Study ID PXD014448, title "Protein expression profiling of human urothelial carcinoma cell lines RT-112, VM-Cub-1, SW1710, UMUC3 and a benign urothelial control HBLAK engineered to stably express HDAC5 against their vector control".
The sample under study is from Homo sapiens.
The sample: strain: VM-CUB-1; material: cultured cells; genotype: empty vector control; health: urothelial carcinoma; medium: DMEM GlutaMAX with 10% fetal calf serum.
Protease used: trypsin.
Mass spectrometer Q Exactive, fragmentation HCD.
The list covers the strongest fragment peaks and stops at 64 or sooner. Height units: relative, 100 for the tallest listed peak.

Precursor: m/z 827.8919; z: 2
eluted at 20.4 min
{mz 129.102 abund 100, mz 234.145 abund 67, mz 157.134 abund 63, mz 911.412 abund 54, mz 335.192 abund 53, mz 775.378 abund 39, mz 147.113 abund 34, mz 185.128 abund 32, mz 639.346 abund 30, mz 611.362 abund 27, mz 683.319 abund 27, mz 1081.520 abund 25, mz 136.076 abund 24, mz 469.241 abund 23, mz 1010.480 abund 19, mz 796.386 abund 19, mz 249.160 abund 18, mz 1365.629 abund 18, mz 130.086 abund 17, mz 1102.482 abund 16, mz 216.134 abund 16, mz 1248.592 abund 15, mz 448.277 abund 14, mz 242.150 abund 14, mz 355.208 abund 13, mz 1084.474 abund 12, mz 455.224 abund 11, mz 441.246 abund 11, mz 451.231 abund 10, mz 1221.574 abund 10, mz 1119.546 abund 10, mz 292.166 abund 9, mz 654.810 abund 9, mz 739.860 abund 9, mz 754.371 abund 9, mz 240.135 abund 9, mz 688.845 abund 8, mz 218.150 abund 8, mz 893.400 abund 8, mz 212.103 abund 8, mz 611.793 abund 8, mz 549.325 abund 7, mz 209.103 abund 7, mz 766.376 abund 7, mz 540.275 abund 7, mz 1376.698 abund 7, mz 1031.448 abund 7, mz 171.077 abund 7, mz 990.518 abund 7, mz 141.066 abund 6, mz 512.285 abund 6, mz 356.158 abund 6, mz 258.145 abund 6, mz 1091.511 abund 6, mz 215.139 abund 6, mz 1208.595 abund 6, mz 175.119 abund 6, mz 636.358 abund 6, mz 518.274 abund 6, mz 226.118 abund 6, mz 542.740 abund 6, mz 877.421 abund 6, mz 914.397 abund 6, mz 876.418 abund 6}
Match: ALGSGM[Carbamidomethyl]AVDC[Carbamidomethyl]STLTSK
Est. probability: 45%
Not ruled out: [Carbamidomethyl]-ALGSGMAVDC[Carbamidomethyl]STLTSK (prob. 15%)
Positional isomers that this scan does not fully resolve.
Identified fragments for the leading candidate: 147.113 is y(1), 234.145 is y(2), 335.192 is y(3), 448.277 is y(4), 549.325 is y(5), 636.358 is y(6), 796.386 is y(7), 911.412 is y(8), 1010.480 is y(9), 1081.520 is y(10), 185.128 is b(2), 242.150 is b(3), 129.102 is y(1)-H2O, 130.086 is y(1)-NH3, 216.134 is y(2)-H2O, 893.400 is y(8)-H2O, 157.134 is a(2), 215.139 is TL internal, 240.135 is LGS-H2O internal, 258.145 is LGS internal